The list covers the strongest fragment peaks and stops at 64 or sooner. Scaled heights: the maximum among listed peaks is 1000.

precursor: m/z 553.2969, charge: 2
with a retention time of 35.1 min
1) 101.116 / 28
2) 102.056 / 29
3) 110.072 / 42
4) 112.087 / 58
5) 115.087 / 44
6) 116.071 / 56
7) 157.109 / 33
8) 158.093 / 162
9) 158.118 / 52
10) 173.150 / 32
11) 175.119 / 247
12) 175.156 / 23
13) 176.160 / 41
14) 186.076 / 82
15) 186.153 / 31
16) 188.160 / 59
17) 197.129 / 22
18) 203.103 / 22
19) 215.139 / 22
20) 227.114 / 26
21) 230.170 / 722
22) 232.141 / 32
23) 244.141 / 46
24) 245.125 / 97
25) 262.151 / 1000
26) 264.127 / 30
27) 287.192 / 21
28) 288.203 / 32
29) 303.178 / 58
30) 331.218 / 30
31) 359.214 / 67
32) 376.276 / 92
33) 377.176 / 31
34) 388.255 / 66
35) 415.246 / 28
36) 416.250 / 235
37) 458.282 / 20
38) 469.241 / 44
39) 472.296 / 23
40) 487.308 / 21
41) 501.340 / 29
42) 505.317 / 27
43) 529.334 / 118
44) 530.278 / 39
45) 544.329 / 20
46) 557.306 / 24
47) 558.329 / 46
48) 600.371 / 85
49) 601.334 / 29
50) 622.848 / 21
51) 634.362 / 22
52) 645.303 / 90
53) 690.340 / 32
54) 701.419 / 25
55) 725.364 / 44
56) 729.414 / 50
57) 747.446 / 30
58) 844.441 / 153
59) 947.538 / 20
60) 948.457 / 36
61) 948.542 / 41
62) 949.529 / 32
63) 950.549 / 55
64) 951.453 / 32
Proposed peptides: {"[TMT6plex]-WIAEDSR": "98%"}
PTMs: a TMT 6/10/11-plex tag on the N-terminus | Formula: C46[13C]4H77N12[15N]O15 | Share of listed intensity explained: 66% | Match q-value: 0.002 | Protein's organism: Mus musculus | Neutral mass: 1104.579 Da
Ions assigned:
  175.119 y1
  262.151 y2
  377.176 y3
  690.340 y6
  416.250 b1
  529.334 b2
  600.371 b3
  729.414 b4
  844.441 b5
  157.109 y1-H2O
  158.093 y1-NH3
  244.141 y2-H2O
  245.125 y2-NH3
  388.255 a1
  501.340 a2
  701.419 a4
  102.056 E immonium
  112.087 R-NH3 immonium
  230.170 intact tag

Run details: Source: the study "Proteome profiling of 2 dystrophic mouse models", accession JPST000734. Sample source (organism): Mus musculus. Experimental condition: strain: C57BL/6 background; material: tibialis anterior muscle; health: mixed: healthy and Duchenne muscular dystrophy models; time: 16 weeks of age; multiplexed genotypes: wild type, mdx, mdx52 (3 mice each); fraction: IEF fraction 36. Proteolysis was carried out with trypsin. The measurements used Q Exactive as the mass spectrometer and HCD for fragmentation.